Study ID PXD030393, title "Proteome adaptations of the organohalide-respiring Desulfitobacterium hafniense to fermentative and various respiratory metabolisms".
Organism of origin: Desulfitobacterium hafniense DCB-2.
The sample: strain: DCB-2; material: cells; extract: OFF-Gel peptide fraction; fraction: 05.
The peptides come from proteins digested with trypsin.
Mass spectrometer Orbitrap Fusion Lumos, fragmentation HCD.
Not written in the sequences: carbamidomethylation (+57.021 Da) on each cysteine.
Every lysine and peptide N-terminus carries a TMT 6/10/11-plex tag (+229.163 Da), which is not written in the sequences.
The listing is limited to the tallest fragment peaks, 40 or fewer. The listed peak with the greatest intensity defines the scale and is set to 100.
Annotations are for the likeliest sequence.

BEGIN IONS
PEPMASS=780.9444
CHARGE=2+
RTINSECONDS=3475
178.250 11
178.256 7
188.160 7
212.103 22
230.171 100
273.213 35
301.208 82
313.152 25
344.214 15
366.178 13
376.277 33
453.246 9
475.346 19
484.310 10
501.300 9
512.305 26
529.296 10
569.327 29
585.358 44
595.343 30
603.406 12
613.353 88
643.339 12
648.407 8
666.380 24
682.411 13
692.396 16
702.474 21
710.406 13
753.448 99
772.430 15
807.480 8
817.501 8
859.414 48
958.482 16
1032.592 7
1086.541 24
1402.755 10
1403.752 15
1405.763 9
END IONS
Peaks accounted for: y1 +K = 376.277, y2 +V = 475.346, y3 +Q = 603.406, y4 +V = 702.474, y5 +D = 817.501, y7 +NT = 1032.592, b1 +N = 344.214, b3 +GQ = 529.296, b4 +N = 643.339, b6 +TD = 859.414, b7 +V = 958.482, b8 +Q = 1086.541, a3 = 501.300, precursor-NH3 2+ = 772.430, whole tag = 230.171
Sequence: NGQNTDVQVK
Estimated confidence: 99%
Alternative assignments: -
Formula: C60[13C]8H115N17[15N]2O22 | Theoretical neutral mass: 1559.8673 Da | Matched intensity: 35% | Precursor neutral mass: 1559.874 Da | Order not fixed by the main ion series: G2-Q3